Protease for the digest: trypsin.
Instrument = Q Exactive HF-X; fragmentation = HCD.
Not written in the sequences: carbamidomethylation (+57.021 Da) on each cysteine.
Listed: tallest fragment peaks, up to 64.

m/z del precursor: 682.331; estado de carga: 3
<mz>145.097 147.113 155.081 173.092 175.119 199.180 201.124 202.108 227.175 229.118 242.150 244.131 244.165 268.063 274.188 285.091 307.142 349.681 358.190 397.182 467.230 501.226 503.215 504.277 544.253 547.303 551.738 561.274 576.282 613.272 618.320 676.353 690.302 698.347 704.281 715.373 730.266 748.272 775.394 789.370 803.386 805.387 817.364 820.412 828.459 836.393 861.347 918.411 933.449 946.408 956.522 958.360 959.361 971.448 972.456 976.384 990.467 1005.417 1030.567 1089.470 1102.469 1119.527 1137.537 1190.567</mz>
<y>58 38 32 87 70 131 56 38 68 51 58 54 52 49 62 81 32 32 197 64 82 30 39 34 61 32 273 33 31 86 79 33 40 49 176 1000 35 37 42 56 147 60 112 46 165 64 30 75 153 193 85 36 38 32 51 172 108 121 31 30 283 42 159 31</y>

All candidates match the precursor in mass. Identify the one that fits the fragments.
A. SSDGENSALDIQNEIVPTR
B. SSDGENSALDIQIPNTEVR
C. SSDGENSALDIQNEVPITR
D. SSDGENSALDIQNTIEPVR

B; SSDGENSALDIQIPNTEVR.

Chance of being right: 99%
Labelled peaks: 175.119: y1, 274.188: y2, 504.277: y4, 618.320: y5, 715.373: y6, 358.190: y6++, 828.459: y7, 956.522: y8, 748.272: b8, 976.384: b10, 1089.470: b11, 244.131: y4-NH3++, 698.347: y6-NH3, 349.681: y6-NH3++, 730.266: b8-H2O, 959.361: b10-NH3